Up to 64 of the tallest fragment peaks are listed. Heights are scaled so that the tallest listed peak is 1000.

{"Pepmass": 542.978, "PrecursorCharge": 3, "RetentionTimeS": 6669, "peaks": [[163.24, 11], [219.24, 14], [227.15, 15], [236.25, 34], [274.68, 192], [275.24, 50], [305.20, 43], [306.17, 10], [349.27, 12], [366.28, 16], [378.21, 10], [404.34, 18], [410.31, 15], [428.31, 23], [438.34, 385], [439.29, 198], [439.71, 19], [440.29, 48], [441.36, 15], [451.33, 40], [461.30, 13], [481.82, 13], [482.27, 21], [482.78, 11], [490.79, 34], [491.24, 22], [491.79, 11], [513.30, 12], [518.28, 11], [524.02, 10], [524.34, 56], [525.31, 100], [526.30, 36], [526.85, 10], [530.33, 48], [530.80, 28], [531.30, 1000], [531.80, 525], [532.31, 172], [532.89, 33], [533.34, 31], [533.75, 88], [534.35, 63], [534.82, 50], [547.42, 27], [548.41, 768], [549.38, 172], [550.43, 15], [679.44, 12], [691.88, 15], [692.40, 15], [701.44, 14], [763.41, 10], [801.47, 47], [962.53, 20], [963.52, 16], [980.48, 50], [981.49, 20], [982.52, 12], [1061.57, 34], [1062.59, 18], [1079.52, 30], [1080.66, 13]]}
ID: LLYAFAEATVPK[iTRAQ8plex]
Probability: 0.90
Calculated mass: 1625.9335 Da; Bond coverage: 3 of 11; Protein: Propionyl-CoA carboxylase beta chain, mitochondrial (PCCB, P05166); Residues: 415-426; Taxon: Homo sapiens
Peak assignments: 451.33 (y1), 548.41 (y2), 274.68 (y2(2+)), 980.48 (b9), 490.79 (b9(2+)), 1079.52 (b10), 530.33 (y2-H2O), 801.47 (y5-H2O), 1061.57 (b10-H2O), 531.30 (b10-H2O(2+) or y2-NH3), 549.38 (y2 13C), 981.49 (b9 13C), 1062.59 (b10-H2O 13C), 1080.66 (b10 13C)

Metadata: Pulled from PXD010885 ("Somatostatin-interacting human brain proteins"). The sample under study is from Homo sapiens. Streptavidin bead capture with biotinylated SST baits, acidic elution, TCEP reduction, 4-vinylpyridine alkylation, trypsin digestion, iTRAQ 8-plex labelling, pooled; C18 or high pH fractionation; nanoLC C18 on Orbitrap Fusion, SPS-MS3 (CID MS2, HCD MS3). Conditions of this sample: material: brain frontal lobe extract; clinical group: non-dementia postmortem; extract: streptavidin affinity capture eluate with biotinylated somatostatin peptide baits; mixed baits: SST28, SST14, SST14Δ7–10 control. Proteolysis: trypsin. Precursors were fragmented using CID; instrument: Orbitrap Fusion ETD. Expect fragment mass errors of up to 0.5 m/z.